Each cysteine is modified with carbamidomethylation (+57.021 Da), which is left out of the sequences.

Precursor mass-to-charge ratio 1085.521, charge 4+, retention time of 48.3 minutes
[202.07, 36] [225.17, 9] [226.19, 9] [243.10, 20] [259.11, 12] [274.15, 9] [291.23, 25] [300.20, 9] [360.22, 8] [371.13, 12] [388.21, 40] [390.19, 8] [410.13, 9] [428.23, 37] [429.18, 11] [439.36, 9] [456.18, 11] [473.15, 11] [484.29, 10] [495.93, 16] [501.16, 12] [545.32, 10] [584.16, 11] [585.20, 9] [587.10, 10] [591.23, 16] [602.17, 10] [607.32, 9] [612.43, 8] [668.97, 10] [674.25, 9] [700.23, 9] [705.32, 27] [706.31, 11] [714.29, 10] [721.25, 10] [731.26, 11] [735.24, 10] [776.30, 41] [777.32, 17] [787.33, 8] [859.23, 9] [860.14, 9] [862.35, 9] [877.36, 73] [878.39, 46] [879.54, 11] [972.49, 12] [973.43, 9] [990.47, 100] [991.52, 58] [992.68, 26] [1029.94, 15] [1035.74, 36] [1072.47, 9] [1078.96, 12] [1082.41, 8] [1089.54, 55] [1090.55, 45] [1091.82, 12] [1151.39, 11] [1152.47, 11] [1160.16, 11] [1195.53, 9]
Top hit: NSGELTFLNHQLIDGPSPCHVSVDDQNQFVLTANYHSGK
Conf.: 0.90
Close rivals: n/a
Modifications: only the fixed ones
Theoretical neutral mass: 4338.0400 Da
Cleavages seen: 14 of 38
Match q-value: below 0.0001
Source protein: 6-phosphogluconolactonase (pgl, O34499)
Species: Bacillus subtilis
Observed mass: 4338.055 Da
Stretches of unproven order: N1-S2, F7-L8, N9-F29, S37-K39
Fragment assignments: y3 at 291.23 | y4 at 428.23 | y5 at 591.23 | y6 at 705.32 | y7 at 776.30 | y8 at 877.36 | y8++ at 439.36 | y9 at 990.47 | y9++ at 495.93 | y10 at 1089.54 | y10++ at 545.32 | y31+++ at 1160.16 | b2 at 202.07 | b3 at 259.11 | b4 at 388.21 | b5 at 501.16 | b6 at 602.17 | b8 at 862.35 | y3-NH3 at 274.15 | y9-H2O at 972.49 | y10-NH3 at 1072.47 | b4-NH3 at 371.13 | y4 13C at 429.18 | y6 13C at 706.31 | y7 13C at 777.32 | y8 13C at 878.39 | y9 13C at 991.52 | y10 13C at 1090.55

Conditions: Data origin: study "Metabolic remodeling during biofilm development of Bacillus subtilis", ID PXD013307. Derived from Bacillus subtilis subsp. subtilis NCIB 3610 = ATCC 6051 = DSM 10. Recorded for this sample: strain: NCIB 3610; material: pellicle biofilm cells; time: 32 h. Protease: trypsin. Fragmentation technique: HCD. Fragment tolerance: 0.5 m/z.